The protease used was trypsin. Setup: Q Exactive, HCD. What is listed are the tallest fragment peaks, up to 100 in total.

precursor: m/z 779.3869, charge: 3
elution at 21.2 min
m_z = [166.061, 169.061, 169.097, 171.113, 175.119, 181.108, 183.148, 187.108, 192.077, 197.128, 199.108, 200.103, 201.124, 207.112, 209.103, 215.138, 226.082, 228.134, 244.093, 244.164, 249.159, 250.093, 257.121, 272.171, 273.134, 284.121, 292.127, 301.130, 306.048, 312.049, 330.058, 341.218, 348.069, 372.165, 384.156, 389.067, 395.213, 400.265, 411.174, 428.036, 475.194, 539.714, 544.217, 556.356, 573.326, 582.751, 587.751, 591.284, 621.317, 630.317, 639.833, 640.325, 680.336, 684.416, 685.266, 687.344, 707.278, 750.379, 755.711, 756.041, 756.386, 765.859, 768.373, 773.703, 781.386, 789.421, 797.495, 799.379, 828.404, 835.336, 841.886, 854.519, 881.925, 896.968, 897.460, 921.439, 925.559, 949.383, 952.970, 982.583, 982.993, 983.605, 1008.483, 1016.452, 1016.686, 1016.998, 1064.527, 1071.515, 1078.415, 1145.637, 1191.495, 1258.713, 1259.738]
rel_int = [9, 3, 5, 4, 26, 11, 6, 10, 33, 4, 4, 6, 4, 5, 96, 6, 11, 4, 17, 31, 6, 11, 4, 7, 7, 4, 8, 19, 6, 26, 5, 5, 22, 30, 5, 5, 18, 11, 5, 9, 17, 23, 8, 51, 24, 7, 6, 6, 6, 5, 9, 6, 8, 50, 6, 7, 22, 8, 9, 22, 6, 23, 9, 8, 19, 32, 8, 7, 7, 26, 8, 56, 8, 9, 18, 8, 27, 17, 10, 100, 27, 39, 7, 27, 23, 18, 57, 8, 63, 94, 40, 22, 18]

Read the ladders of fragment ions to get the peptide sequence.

The precursor sits at m/z 779.3869 with charge 3+, so the neutral mass is 2335.139 Da.

Series: y; read from: C-terminus; start: water plus a proton (19.018):
y2 244.164: +225.146 = a mass that would fit K + P
y3 400.265: +156.101 = R
y? 556.356: +156.091 = a mass that would fit R, or G + V
y? 684.416: +128.060 = Q
y? 797.495: +113.079 = L/I
y? 854.519: +57.024 = G
y? 925.559: +71.040 = A
y? 982.583: +57.024 = G
y? 1145.637: +163.054 = Y
y? 1258.713: +113.076 = L/I
Remaining mass between the last y ion and MH+: 1077.43 = a stretch of undetermined residues

The b ions, taken from the N-terminus, build up from a proton (1.007):
b2 209.103: +208.096 = a mass that would fit A + H
b3 372.165: +163.062 = Y
b5 544.217: +172.052 = a mass that would fit D + G
b6 707.278: +163.061 = Y
b7 835.336: +128.058 = Q
b8 949.383: +114.047 = N
b9 1078.415: +129.032 = E
b10 1191.495: +113.080 = L/I

Partial sequence: [gap 208.096]Y[gap 172.052]YQNELYGAGLQ[gap 156.091]R[gap 225.146]. L = Leu or Ile.

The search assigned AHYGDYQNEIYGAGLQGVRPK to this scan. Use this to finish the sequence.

208.096 Da is AH, whose residues add up to 208.096.
172.052 Da is GD, whose residues add up to 172.048.
156.091 Da is GV, whose residues add up to 156.090.
225.146 Da is PK, whose residues add up to 225.148.
Peptide mass: 2335.135 Da (calculated).

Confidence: 0.99
What each peak is:
y2	244.164
y3	400.265
y5	556.356
y6	684.416
y7	797.495
y8	854.519
y9	925.559
y10	982.583
y11	1145.637
y11^2	573.326
y12	1258.713
y16^2	896.968
y18^2	982.993
y19^2	1064.527
b2	209.103
b3	372.165
b5	544.217
b6	707.278
b7	835.336
b8	949.383
b8^2	475.194
b9	1078.415
b9^2	539.714
b10	1191.495
b4-H2O	411.174
b10-NH3^2	587.751
a2	181.108
precursor-NH3^3	773.703
int(GL)	171.113
int(NE-H2O)	226.082
int(NE)	244.093
int(HY-CO)	273.134
int(YQ)	292.127
int(HY)	301.130